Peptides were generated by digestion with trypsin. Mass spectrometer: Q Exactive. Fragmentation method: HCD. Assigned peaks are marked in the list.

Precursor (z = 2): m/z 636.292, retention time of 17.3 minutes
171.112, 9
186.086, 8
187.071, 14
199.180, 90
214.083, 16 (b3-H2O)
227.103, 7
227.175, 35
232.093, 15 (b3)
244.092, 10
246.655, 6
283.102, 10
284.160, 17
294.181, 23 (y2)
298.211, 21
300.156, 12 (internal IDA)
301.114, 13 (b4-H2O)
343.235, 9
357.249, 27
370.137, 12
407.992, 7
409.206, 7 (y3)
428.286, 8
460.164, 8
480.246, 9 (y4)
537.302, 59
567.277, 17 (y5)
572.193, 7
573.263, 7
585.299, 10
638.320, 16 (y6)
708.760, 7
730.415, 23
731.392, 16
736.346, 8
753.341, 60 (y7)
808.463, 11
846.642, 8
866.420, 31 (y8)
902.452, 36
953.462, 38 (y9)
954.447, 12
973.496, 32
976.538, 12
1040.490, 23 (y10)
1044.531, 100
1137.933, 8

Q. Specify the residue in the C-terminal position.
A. Lysine, K.

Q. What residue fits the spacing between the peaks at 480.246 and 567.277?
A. The peaks are 87.031 apart, matching serine (S) with residue mass 87.032.

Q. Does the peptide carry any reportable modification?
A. No modifications to list.

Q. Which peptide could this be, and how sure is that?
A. SGSSSIDASADFK
Confidence: very strong
Could also be: nothing close